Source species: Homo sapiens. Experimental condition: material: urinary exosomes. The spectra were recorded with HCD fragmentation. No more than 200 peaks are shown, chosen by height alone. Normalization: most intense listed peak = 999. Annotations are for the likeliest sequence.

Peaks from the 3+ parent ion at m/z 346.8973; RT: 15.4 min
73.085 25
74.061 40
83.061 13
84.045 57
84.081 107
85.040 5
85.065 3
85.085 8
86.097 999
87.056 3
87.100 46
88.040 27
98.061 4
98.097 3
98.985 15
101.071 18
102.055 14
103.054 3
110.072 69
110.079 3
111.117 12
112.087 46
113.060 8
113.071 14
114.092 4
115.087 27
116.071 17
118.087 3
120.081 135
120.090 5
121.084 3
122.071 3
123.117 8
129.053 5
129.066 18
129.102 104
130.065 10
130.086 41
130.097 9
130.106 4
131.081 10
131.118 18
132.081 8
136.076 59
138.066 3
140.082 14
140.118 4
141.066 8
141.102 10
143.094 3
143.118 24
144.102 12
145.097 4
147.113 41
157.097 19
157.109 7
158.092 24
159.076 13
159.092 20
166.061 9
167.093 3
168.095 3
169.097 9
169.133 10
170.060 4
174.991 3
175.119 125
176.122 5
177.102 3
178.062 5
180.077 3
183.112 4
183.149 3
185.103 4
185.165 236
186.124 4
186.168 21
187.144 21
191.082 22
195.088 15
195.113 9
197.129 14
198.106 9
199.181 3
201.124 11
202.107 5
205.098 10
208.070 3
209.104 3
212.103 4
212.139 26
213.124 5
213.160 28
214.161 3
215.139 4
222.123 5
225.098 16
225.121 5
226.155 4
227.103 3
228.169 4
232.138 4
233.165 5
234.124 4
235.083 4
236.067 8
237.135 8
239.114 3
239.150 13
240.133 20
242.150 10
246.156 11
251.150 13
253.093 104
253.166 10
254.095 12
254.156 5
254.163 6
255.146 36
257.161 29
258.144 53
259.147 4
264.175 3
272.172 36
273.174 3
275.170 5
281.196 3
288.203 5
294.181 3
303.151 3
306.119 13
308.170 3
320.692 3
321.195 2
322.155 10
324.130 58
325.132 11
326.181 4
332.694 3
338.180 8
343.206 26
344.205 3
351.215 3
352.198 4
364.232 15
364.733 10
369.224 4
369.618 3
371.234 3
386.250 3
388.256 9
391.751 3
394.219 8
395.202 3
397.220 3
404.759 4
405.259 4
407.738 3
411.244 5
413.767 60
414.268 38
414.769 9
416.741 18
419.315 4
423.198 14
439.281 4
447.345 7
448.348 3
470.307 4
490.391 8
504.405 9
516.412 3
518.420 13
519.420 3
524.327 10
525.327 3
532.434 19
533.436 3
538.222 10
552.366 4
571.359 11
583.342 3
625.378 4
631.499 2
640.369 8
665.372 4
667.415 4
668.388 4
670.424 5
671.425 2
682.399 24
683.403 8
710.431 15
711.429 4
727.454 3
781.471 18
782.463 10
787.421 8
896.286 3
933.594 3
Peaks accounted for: 86.097 [Imm-L/I]; 185.165 [a2]; 175.119 [y1]; 413.767 [y7^2]; 87.100 [Imm-L/I isotope]; 112.087 [Imm-R-NH3]; 74.061 [Imm-T]; 414.268 [y7^2 isotope]; 255.146 [y2-NH3]; 272.172 [y2]; 213.160 [b2]; 158.092 [y1-NH3]; 186.168 [a2 isotope]; 710.431 [y6-NH3]; 364.232 [y6^2]; 197.129 [internal VP]; 571.359 [y5]; 201.124 [internal TV]; 364.733 [y6^2 isotope]; 169.133 [internal VP-CO]; 414.769 [y7^2 2nd isotope]; 157.109 [y1-H2O]; 254.163 [y2-H2O]; 176.122 [y1 isotope]; 183.112 [internal TV-H2O]; 186.124 [y3^2]; 470.307 [y4]; 711.429 [y6-NH3 isotope]; 404.759 [y7-H2O^2]; 405.259 [y7-H2O^2 isotope]; 226.155 [b4-NH3^2]; 727.454 [y6]; 214.161 [b2 isotope]; 273.174 [y2 isotope]
Putative IDs:
1. IVVRTVVPR - 0.98
PTMs: none; Elemental formula: C47H87N15O11; Bonds covered: 7 of 8; Residues whose order the peaks leave open: I1-V2